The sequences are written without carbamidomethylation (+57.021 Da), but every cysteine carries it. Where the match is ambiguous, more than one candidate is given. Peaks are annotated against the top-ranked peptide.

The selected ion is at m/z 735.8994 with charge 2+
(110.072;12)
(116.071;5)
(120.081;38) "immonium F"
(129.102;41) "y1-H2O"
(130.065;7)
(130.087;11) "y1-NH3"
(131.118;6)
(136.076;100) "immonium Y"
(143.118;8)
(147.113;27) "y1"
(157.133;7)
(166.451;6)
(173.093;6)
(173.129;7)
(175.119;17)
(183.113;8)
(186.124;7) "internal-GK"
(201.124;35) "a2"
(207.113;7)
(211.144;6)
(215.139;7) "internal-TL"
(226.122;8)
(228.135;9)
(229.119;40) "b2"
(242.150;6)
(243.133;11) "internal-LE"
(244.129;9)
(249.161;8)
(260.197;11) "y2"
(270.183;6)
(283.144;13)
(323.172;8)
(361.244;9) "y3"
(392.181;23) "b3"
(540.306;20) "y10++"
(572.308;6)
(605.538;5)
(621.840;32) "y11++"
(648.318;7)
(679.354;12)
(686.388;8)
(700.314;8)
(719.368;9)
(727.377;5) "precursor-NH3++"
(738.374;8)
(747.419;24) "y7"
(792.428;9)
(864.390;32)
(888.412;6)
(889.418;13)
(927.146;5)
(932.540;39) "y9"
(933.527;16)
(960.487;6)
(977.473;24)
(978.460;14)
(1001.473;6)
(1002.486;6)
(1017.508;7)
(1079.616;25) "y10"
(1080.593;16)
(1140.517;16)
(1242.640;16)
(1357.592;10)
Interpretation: DLYFGKGSLETLK
Confidence: 99%
Alternatives: none found
Modified residues: none
Error: +5.2 ppm
Bond coverage: 7 of 12
Protein: NADPH-dependent butanol dehydrogenase (adh, B0ME48)
Location: 9-21
Order not fixed by the main ion series: D1-L2, G5-K6, G7-E10

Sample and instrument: Organisms in this study: Anaerostipes caccae and Pseudoramibacter alactolyticus. Recorded for this sample: material: cells; time: mid-exponential phase. Proteolytic enzyme: trypsin. The instrument was Q Exactive, and the fragmentation method was HCD.